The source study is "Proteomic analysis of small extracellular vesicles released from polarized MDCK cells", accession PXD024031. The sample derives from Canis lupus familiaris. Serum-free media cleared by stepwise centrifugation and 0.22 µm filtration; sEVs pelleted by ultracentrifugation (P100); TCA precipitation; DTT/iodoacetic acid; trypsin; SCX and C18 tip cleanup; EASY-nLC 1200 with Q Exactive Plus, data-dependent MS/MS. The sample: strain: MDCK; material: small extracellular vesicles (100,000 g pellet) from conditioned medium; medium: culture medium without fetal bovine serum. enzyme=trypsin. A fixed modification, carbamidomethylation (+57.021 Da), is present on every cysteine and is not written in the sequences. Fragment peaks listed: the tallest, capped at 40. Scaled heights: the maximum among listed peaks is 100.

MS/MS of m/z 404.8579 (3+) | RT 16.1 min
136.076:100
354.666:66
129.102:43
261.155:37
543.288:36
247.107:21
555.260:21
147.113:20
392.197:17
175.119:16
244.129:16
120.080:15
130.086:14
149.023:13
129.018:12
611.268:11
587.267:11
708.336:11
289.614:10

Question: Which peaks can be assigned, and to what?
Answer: 147.113 y1 +K, 261.155 y2 +N, 392.197 y3 +M, 555.260 y4 +Y, 244.129 b2 +KD, 587.267 b5 +VDE, 129.102 y1-H2O, 130.086 y1-NH3, 136.076 Imm-Y

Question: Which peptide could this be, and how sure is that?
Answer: KDVDEAYMNK
Chance of being right: 99%

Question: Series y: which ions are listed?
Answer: y1, y2, y3 and y4.

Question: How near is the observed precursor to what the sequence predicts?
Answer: Error in ppm: +2.2 (calculated m/z 404.8570).

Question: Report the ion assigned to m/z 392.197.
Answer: The peak at m/z 392.197 comes from y3, that is, the last 3 residues (MNK), charge 1+.

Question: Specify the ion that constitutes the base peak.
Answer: You are looking at Imm-Y at m/z 136.076, which corresponds to the immonium ion of tyrosine.